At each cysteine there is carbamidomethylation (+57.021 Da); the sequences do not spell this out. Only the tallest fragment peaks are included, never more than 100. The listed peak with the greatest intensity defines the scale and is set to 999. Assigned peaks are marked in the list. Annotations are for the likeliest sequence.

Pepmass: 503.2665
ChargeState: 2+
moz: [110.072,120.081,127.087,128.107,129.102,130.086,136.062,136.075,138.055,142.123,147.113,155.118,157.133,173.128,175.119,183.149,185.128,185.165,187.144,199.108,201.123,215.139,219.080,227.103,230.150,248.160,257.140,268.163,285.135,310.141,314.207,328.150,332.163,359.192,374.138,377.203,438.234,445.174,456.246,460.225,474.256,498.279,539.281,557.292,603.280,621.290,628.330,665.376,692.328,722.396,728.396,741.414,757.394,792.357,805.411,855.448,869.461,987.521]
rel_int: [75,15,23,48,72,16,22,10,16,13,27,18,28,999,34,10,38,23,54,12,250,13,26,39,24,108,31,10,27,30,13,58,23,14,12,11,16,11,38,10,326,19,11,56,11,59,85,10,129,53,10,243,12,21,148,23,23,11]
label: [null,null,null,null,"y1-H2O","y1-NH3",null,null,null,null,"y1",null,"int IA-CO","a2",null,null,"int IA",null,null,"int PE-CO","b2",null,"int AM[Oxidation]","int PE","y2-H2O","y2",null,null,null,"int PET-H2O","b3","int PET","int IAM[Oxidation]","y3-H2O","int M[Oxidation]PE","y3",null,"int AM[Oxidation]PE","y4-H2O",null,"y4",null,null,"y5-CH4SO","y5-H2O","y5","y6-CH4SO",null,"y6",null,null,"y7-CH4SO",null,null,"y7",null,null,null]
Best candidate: TVIAM[Oxidation]PETK [very strong, 99%]
Elemental formula: C43H76N10O15S | Theoretical neutral mass: 1004.5212 Da | Error: -2.8 ppm | Backbone bonds with an ion: 7 of 8 | Residues the ladder does not order: T1-V2

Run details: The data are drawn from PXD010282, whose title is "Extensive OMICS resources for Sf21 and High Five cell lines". Species in the dataset: Spodoptera frugiperda and Trichoplusia ni. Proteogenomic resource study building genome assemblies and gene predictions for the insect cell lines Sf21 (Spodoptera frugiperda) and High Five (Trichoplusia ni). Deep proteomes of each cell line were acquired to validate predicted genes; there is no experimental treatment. Protease: trypsin. Multiply charged fragments may be listed at their singly charged m/z, since the data were charge-deconvoluted.